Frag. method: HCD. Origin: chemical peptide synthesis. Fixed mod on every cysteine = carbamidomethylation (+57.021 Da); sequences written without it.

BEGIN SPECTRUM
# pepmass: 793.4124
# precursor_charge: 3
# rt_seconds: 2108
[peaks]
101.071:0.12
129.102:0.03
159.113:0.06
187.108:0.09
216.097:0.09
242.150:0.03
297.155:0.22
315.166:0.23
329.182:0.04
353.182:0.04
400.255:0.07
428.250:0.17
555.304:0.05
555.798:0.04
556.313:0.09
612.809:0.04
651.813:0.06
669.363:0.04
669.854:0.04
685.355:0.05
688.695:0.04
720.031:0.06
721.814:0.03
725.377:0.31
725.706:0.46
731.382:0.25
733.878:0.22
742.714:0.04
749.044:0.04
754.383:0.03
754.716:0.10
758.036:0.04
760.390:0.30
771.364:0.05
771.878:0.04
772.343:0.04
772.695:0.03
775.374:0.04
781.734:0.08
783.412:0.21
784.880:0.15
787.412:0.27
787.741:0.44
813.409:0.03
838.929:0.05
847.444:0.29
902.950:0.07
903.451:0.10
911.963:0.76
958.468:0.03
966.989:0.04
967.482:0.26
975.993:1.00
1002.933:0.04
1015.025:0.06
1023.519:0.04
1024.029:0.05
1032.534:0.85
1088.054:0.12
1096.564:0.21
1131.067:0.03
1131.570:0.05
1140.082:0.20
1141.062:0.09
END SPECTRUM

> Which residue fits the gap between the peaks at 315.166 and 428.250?
Gap: 113.084 | Match: leucine or isoleucine (L/I) | Residue mass: 113.084

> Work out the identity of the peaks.
555.30 = y8++, 612.81 = y9++ +D, 669.36 = y10++ +L, 733.88 = y11++ +E, 783.41 = y12++ +V, 847.44 = y13++ +Q, 911.96 = y14++ +E, 975.99 = y15++ +Q, 1032.53 = y16++ +L, 688.70 = y16+++, 1096.56 = y17++ +Q, 731.38 = y17+++, 1140.08 = y18++ +S, 760.39 = y18+++, 187.11 = b2 +VS, 315.17 = b3 +Q, 428.25 = b4 +L, 556.31 = b5 +Q, 685.36 = b6 +E, 813.41 = b7 +Q, 1023.52 = b17++, 129.10 = y1-H2O, 838.93 = y13-NH3++, 902.95 = y14-H2O++, 903.45 = y14-NH3++, 966.99 = y15-H2O++, 967.48 = y15-NH3++, 1024.03 = y16-NH3++, 1088.05 = y17-NH3++, 1131.07 = y18-H2O++, 1131.57 = y18-NH3++, 297.16 = b3-H2O, 159.11 = a2, 400.26 = a4, 787.41 = parent-H2O+++, 787.74 = parent-NH3+++, 216.10 = int SQ, 242.15 = int QL, 329.18 = int SQL, 101.07 = immonium Q

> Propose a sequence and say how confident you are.
VSQLQEQVELDQNHLQRWK
Estimated probability: 99%